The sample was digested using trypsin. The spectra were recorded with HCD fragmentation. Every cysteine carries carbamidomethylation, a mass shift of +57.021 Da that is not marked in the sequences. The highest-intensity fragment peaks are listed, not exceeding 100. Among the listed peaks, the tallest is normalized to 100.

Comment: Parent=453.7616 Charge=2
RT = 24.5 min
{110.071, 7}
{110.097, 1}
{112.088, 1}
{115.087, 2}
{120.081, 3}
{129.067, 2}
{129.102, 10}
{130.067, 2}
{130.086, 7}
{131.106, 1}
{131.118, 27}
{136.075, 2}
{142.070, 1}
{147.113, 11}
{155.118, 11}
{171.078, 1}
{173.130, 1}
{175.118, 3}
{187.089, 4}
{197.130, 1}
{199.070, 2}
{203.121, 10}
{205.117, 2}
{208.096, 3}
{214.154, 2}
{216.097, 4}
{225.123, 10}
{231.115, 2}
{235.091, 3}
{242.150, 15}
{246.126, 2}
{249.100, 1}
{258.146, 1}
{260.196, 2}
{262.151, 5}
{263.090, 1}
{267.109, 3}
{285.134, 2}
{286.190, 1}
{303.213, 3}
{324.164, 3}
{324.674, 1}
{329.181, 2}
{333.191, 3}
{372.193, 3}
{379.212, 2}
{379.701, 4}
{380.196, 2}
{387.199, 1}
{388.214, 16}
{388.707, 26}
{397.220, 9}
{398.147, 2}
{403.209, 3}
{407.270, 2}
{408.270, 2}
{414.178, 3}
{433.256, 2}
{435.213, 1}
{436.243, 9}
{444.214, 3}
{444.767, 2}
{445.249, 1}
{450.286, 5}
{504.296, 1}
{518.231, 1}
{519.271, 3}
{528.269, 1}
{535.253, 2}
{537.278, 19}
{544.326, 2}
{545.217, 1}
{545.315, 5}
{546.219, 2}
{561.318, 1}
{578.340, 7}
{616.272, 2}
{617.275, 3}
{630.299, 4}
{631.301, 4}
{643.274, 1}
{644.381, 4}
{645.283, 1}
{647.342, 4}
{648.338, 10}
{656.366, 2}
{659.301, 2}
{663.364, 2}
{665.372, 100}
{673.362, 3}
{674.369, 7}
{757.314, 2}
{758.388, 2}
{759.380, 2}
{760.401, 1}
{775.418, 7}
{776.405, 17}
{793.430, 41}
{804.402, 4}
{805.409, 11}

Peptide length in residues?
Residue count: 7.

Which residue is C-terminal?
That is lysine (K).

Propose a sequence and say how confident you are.
IQSQFRK, 99%

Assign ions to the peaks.
112.09 imm(R-NH3), 120.08 imm(F), 129.10 y1-H2O, 130.09 y1-NH3, 147.11 y1, 214.15 a2, 216.10 int. QS, 225.12 b2-NH3, 242.15 b2, 286.19 y2-NH3, 303.21 y2, 324.67 y5-NH3²⁺, 329.18 b3, 333.19 y5²⁺, 372.19 b6-NH3²⁺, 388.21 y6-H2O²⁺, 388.71 y6-NH3²⁺, 397.22 y6²⁺, 433.26 y3-NH3, 445.25 prec-NH3²⁺, 450.29 y3, 561.32 y4-NH3, 578.34 y4, 665.37 y5, 775.42 y6-H2O, 776.41 y6-NH3, 793.43 y6

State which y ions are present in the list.
y1, y2, y3, y4, y5 and y6.

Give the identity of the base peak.
At m/z 665.372 the ion is y5, which denotes the last 5 residues (SQFRK), charge 1+.